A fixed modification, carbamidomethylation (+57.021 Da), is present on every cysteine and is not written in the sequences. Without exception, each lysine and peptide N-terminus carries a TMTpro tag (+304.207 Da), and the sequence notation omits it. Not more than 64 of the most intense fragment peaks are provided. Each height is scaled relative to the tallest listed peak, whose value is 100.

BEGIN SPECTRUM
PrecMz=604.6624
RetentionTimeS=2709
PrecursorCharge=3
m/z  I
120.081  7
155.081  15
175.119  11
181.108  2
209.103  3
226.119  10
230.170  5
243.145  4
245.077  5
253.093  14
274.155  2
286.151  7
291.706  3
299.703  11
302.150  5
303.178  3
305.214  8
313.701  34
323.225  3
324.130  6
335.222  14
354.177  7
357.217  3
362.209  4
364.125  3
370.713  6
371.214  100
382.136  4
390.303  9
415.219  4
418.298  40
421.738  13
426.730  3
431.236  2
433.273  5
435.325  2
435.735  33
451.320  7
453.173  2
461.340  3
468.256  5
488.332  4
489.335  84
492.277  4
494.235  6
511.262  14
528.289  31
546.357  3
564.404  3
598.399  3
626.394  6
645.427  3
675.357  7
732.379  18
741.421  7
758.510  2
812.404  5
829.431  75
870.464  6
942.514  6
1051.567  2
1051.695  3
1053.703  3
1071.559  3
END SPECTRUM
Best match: LAHDELPGFPQQR, near certain
Modified residues: only the fixed ones
Backbone bonds with an ion: 12 of 12
Protein: Spectrin alpha chain, erythrocytic 1 (Spta1, D4A678)
Protein positions: 1032-1044
Measured neutral mass: 1810.965 Da
Assignments:
* 175.119 = y1
* 303.178 = y2
* 431.236 = y3
* 528.289 = y4
* 675.357 = y5
* 732.379 = y6
* 829.431 = y7
* 415.219 = y7++
* 942.514 = y8
* 1071.559 = y9
* 418.298 = b1
* 489.335 = b2
* 626.394 = b3
* 313.701 = b3++
* 741.421 = b4
* 371.214 = b4++
* 870.464 = b5
* 435.735 = b5++
* 492.277 = b6++
* 286.151 = y2-NH3
* 511.262 = y4-NH3
* 812.404 = y7-NH3
* 362.209 = b4-H2O++
* 426.730 = b5-H2O++
* 390.303 = a1
* 461.340 = a2
* 598.399 = a3
* 155.081 = PG internal
* 181.108 = AH-CO internal
* 209.103 = AH internal
* 226.119 = PQ internal
* 245.077 = DE internal
* 253.093 = HD internal
* 302.150 = PGF internal
* 324.130 = AHD internal
* 354.177 = PQQ internal
* 364.125 = HDE-H2O internal
* 382.136 = HDE internal
* 453.173 = AHDE internal
* 120.081 = Imm-F
* 305.214 = tag ion

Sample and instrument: Source species: Rattus norvegicus. Sample details: material: whole brain. The enzyme used for digestion was trypsin. Fragmentation was carried out by HCD, with Orbitrap Fusion as the instrument.